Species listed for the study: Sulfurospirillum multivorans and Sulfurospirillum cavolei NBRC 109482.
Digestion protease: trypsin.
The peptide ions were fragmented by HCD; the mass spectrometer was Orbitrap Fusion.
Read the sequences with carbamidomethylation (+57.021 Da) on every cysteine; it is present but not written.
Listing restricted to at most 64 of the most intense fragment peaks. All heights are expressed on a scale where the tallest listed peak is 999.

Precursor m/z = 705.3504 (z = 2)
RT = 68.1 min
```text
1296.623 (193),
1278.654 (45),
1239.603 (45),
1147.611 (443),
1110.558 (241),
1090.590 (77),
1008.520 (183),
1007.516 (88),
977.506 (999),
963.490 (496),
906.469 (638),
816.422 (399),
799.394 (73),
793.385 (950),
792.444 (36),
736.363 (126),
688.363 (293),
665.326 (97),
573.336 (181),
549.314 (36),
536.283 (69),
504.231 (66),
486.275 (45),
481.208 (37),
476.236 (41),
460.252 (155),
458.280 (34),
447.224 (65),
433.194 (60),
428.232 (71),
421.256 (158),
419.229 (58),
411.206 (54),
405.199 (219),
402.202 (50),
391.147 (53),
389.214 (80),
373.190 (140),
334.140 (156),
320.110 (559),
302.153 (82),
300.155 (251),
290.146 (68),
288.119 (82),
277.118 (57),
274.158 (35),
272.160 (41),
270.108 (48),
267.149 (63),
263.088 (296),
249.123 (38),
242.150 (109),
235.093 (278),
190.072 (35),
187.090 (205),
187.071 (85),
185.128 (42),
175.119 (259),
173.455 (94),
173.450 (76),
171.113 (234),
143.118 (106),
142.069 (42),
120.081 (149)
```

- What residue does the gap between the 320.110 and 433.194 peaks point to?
  For a gap of 113.084, the match is leucine or isoleucine (L/I), with residue mass 113.084.

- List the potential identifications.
  1. MMGIALGAEDFVR, 99%

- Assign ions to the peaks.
  120.081 -> F immonium, 143.118 -> int(GI-CO), 171.113 -> int(GI), 175.119 -> y1, 185.128 -> int(IA), 235.093 -> a2, 242.150 -> int(GIA), 263.088 -> b2, 302.153 -> int(MGI), 320.110 -> b3, 373.190 -> int(MGIA), 405.199 -> a4, 421.256 -> y3, 433.194 -> b4, 476.236 -> a5, 504.231 -> b5, 536.283 -> y4, 665.326 -> y5, 736.363 -> y6, 793.385 -> y7, 906.469 -> y8, 977.506 -> y9, 1090.590 -> y10, 1147.611 -> y11, 1278.654 -> y12

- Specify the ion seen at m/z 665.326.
  m/z 665.326: y5, the last 5 residues (EDFVR), charge 1+.

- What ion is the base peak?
  The peak at m/z 977.506 is assigned to y9, which represents the last 9 residues (ALGAEDFVR), charge 1+.